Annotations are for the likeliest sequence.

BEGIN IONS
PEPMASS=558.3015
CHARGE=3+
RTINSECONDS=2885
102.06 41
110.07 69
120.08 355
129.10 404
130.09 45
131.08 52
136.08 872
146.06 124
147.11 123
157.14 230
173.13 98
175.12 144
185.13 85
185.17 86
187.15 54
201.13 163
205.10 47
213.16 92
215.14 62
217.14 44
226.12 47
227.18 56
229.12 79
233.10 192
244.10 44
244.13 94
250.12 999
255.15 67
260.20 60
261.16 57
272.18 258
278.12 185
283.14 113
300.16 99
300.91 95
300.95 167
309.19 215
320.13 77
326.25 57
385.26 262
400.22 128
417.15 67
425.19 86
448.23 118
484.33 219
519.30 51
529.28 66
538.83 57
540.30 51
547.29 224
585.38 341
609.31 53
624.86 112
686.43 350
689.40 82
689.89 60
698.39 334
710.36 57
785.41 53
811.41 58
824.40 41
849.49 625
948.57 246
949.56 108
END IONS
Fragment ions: 120.08 -> imm F, 136.08 -> imm Y, 173.13 -> int(TV-28), 175.12 -> y1, 185.17 -> int(VI-28), 201.13 -> int(TV), 205.10 -> int(FG), 213.16 -> int(VI), 244.13 -> int(DK), 250.12 -> a2, 255.15 -> y2-17, 272.18 -> y2, 278.12 -> b2, 320.13 -> int(FGD), 385.26 -> y3, 400.22 -> int(GDKV), 425.19 -> b3, 448.23 -> int(FGDK), 484.33 -> y4, 538.83 -> y9^2, 585.38 -> y5, 624.86 -> y11^2, 686.43 -> y6, 689.40 -> y12-18^2, 689.89 -> y12-17^2, 698.39 -> y12^2, 824.40 -> b7, 849.49 -> y7, 948.57 -> y8
First choice: NYFGDKVYTTVIPR (very strong, 99%)
PTMs: none
Monoisotopic mass: 1671.8621 Da
Precursor mass error: +12.3 ppm
Share of listed intensity explained: 66%
Bond coverage: 11 of 13
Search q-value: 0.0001
Neutral mass: 1671.883 Da
Order not shown by the fragments: N1-Y2, G4-D5

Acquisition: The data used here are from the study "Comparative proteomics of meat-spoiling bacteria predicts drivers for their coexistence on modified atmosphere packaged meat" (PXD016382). Recorded for this sample: material: bacterial cells; medium: meat simulation medium; time: exponential growth phase. Proteins were cut into peptides with trypsin. Fragment spectra were generated by HCD and measured on Q Exactive HF-X.